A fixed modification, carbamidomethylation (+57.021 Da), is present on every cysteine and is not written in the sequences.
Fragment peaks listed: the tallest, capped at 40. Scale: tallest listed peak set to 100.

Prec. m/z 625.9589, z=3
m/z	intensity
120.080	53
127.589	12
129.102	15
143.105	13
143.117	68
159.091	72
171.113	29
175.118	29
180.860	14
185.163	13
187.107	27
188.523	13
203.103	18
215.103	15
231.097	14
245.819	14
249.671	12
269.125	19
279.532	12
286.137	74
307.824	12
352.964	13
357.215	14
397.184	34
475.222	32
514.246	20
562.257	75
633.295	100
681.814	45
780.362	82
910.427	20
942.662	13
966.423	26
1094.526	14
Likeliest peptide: AVDVEPGNQWFASGGADR
ID confidence: 99%
Not ruled out: none found
Modified residues: none
Molecular formula: C81H118N24O28
Monoisotopic mass: 1874.8547 Da
Error: +0.1 ppm
Matched intensity: 76%
Bond coverage: 9 of 17
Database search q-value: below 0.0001
Protein: Pleiotropic regulator 1 (plrg-1, G5EEL2)
Residues: 189-206
Neutral mass: 1874.855 Da
Annotated peaks:
120.080	53	imm F
127.589	12	?
129.102	15	?
143.105	13	?
143.117	68	a_2
159.091	72	imm W
171.113	29	b_2
175.118	29	y_1
180.860	14	?
185.163	13	?
187.107	27	int VD-CO
188.523	13	?
203.103	18	?
215.103	15	int VD
231.097	14	?
245.819	14	?
249.671	12	?
269.125	19	int PGN
279.532	12	?
286.137	74	b_3
307.824	12	?
352.964	13	?
357.215	14	?
397.184	34	int PGNQ
475.222	32	y_5
514.246	20	b_5
562.257	75	y_6
633.295	100	y_7
681.814	45	y_13++
780.362	82	y_8
910.427	20	b_9
942.662	13	?
966.423	26	?
1094.526	14	?

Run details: The sample is from Caenorhabditis elegans. Proteolytic enzyme: trypsin. For these measurements the instrument was Orbitrap Exploris 480 and fragmentation was done by HCD.